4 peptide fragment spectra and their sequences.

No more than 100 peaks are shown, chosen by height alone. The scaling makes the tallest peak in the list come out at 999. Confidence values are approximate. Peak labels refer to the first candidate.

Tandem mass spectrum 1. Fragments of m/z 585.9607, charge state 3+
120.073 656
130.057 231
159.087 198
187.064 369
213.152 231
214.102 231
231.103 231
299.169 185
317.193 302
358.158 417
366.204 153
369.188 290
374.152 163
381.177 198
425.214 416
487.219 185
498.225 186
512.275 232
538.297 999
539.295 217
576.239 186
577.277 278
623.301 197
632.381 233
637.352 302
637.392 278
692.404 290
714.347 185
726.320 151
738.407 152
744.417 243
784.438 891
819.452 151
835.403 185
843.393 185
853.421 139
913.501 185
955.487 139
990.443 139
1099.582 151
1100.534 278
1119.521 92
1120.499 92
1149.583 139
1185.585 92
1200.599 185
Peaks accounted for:
m/z 425.21: y(3)
m/z 538.30: y(4)
m/z 784.44: y(6)
m/z 913.50: y(7)
m/z 1200.60: y(10)
m/z 843.39: b(8)
m/z 1119.52: b(10)
m/z 358.16: int LED
Rank 1: VLEDVTGEEFVLFMK
Match probability: 90%
Also possible: none found
PTMs: none
Error: -11.3 ppm
Observed mass: 1754.860 Da
Residues whose order the peaks leave open: V1-V5, T6-E8, F13-K15

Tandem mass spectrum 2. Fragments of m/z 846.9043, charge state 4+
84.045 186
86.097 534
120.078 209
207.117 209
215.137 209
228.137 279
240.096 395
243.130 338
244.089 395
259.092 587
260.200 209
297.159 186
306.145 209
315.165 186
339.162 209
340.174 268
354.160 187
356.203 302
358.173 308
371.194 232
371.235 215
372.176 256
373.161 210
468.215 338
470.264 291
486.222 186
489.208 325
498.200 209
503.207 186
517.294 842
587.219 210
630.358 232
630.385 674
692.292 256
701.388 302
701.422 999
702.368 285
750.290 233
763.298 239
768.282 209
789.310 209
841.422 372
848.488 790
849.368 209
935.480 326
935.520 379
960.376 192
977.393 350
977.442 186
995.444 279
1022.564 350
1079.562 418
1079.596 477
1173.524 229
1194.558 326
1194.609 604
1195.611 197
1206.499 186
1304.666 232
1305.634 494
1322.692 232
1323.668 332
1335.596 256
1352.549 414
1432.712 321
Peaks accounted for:
m/z 260.20: y(2)
m/z 517.29: y(4)
m/z 630.39: y(5)
m/z 701.42: y(6)
m/z 935.52: y(8)
m/z 1022.56: y(9)
m/z 1079.56: y(10)
m/z 1194.61: y(11)
m/z 228.14: b(2)
m/z 315.17: b(3)
m/z 995.44: b(9)
m/z 371.24: y(3)-NH3
m/z 1304.67: y(12)-H2O
m/z 1305.63: y(12)-NH3
m/z 1432.71: y(13)-H2O
m/z 297.16: b(3)-H2O
m/z 763.30: b(7)-NH3
m/z 1206.50: b(11)-NH3
m/z 306.15: int FSA
m/z 371.19: int LEQ
m/z 372.18: int EEI
m/z 470.26: int IIEN
m/z 84.05: immonium E-H2O
m/z 86.10: immonium L/I
m/z 120.08: immonium F
m/z 1195.61: y(11) isotope
Rank 1: INSC(cam)FSANTVEEIIENLQQDGSSFALEQLK
Match probability: 90%
Also possible: none found
PTMs: carbamidomethylation on C4
Error: -9.2 ppm
Observed mass: 3383.588 Da
Residues whose order the peaks leave open: I1-N2, C4-T9, V10-Q19, S23-F24, E27-Q28, L29-K30

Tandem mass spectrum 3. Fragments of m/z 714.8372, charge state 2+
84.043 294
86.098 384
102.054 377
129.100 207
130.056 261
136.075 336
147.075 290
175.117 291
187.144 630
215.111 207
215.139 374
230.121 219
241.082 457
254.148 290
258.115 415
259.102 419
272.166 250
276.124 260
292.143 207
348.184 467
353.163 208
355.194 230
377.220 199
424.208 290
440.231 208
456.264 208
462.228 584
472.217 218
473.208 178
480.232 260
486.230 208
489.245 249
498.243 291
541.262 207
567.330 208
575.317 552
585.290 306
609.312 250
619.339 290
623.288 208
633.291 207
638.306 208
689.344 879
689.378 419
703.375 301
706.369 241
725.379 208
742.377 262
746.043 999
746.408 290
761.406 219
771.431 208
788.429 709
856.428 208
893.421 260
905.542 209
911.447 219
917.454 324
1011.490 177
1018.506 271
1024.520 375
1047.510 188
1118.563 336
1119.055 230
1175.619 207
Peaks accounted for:
m/z 147.08: y(1)
m/z 276.12: y(2)
m/z 355.19: b(4)
m/z 541.26: b(6)
m/z 638.31: b(7)
m/z 1024.52: b(10)
m/z 893.42: b(9)-H2O
m/z 84.04: immonium E-H2O
m/z 86.10: immonium L/I
m/z 102.05: immonium E
Rank 1: TPGVDAPSWLEEQ
Match probability: 90%
Also possible: none found
PTMs: none
Error: +2.1 ppm
Observed mass: 1427.660 Da
Residues whose order the peaks leave open: T1-V4, D5-A6, S8-L10

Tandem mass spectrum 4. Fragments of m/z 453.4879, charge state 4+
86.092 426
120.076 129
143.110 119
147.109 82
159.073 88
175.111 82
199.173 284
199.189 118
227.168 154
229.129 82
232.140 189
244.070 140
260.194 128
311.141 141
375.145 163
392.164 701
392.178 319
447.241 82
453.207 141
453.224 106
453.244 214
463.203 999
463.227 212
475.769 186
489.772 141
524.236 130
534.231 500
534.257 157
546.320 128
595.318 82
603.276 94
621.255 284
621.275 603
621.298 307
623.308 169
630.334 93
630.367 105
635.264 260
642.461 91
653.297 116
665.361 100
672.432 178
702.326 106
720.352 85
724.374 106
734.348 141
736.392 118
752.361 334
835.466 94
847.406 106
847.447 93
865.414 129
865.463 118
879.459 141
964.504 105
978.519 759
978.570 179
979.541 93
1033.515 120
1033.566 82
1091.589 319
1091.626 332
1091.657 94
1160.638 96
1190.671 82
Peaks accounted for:
m/z 232.14: y(2)
m/z 392.18: y(3)
m/z 463.20: y(4)
m/z 621.28: y(6)
m/z 311.14: y(6)++
m/z 720.35: y(7)
m/z 879.46: b(8)
m/z 978.52: b(9)
m/z 489.77: b(9)++
m/z 1091.63: b(10)
m/z 1190.67: b(11)
m/z 375.15: y(3)-NH3
m/z 603.28: y(6)-H2O
m/z 702.33: y(7)-H2O
m/z 453.21: int SHEV
Rank 1: LIEGLSHEVIVSAAC(cam)GR
Match probability: 90%
Also possible: none found
PTMs: carbamidomethylation on C15
Error: -10.0 ppm
Observed mass: 1809.922 Da
Residues whose order the peaks leave open: L1-E8, S12-A13, G16-R17

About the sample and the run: The origin of the sample is Homo sapiens. Tryptic digest of 4 µg cell lysate injected directly onto a 2 m, 100 µm i.d. monolithic silica C18 capillary column; 8 h gradient at 500 nL/min; TripleTOF 5600; triplicate measurements. The proteins had been digested by trypsin. MS instrument: TripleTOF 5600.